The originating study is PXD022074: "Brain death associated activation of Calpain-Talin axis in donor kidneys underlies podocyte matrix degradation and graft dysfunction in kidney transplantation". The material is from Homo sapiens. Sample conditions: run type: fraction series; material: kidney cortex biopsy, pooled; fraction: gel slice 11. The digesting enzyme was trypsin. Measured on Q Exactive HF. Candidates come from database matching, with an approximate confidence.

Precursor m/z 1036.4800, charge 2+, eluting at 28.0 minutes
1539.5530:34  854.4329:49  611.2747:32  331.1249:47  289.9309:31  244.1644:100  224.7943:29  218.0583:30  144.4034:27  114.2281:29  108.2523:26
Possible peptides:
* SNEVETSATNGQPDQQAAPK (uncertain)
Assigned peaks:
y2 244.1644
y8 854.4329
b3 331.1249
PDQQAA internal 611.2747